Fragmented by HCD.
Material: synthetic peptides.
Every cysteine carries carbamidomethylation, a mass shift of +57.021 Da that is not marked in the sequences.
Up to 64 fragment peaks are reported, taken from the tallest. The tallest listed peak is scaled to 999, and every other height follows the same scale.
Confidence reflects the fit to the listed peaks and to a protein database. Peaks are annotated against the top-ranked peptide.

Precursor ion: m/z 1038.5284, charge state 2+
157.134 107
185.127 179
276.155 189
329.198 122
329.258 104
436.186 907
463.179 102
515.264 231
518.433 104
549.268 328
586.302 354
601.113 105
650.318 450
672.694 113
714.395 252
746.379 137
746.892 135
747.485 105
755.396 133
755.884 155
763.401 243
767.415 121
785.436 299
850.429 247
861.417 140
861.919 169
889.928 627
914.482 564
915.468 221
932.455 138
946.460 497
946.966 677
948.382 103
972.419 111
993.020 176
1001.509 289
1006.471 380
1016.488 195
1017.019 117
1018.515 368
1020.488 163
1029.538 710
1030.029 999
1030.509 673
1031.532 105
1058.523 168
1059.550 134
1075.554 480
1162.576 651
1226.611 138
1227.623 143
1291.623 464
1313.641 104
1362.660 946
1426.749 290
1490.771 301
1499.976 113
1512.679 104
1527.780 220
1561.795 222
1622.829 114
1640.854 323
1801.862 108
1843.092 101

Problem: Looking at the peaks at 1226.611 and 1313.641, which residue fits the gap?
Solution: The observed gap, 87.030, agrees with the residue mass of serine (S), 87.032.

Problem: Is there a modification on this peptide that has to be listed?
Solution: Negative.

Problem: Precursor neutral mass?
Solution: 2075.042 Da = 2 × (m/z − 1.00728).

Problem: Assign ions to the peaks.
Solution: 157.13 a2, 185.13 b2, 276.16 y2, 436.19 y3, 515.26 b5, 549.27 y4, 586.30 b6, 650.32 y5, 714.40 b7, 746.38 y6-NH3, 755.40 b16-H2O++, 755.88 b16-NH3++, 763.40 y6, 767.42 b8-H2O, 785.44 b8, 850.43 y7, 861.42 y16++, 861.92 y16++ M+1, 889.93 y17++, 914.48 b9, 946.46 y18++, 946.97 y18++ M+1, 1001.51 b10, 1018.52 y9, 1029.54 parent-H2O++, 1030.03 parent-NH3++, 1058.52 b11, 1075.55 y10, 1162.58 y11, 1226.61 b13, 1227.62 b13 M+1, 1291.62 y12, 1313.64 b14, 1362.66 y13, 1426.75 b15, 1490.77 y14, 1527.78 b16, 1561.80 y15, 1622.83 b17-H2O, 1640.85 b17

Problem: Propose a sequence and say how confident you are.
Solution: ALLGCAKAESGPASLTICEK
Match confidence: 0.99
Runners-up: none